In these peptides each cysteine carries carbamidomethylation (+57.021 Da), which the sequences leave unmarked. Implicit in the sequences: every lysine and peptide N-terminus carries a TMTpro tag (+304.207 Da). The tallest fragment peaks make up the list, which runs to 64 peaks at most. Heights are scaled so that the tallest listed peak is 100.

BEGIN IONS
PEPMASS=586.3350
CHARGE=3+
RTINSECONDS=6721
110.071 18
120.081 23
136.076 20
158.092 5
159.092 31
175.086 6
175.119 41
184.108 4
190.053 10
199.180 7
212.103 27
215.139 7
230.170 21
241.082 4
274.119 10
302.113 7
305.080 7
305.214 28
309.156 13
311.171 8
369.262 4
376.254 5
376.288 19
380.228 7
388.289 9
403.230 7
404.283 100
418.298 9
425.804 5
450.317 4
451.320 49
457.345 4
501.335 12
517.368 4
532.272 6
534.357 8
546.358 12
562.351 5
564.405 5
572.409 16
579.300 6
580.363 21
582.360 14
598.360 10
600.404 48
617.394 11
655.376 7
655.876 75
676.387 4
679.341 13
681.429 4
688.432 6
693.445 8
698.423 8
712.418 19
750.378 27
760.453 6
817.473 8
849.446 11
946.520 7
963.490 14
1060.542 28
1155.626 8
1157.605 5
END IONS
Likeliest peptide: VPVPPNVAFELDR, 99%
Modified residues: only the fixed ones; Precursor mass error: -0.7 ppm; Cleavages seen: 11 of 12; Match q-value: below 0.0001; Protein's organism: Homo sapiens; Measured neutral mass: 1755.983 Da; Stretches of unproven order: L11-D12
Annotation: 175.119: y1 | 403.230: y3 | 532.272: y4 | 679.341: y5 | 750.378: y6 | 849.446: y7 | 963.490: y8 | 1060.542: y9 | 1157.605: y10 | 579.300: y10++ | 404.283: b1 | 501.335: b2 | 600.404: b3 | 158.092: y1-NH3 | 376.288: a1 | 572.409: a3 | 309.156: int. PPN | 311.171: int. PNV | 120.081: imm(F) | 305.214: whole tag

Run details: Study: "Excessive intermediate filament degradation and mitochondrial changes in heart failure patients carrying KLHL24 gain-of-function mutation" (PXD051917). Species: Homo sapiens. Cleaved with trypsin. Fragmentation: HCD; instrument: Orbitrap Exploris 480.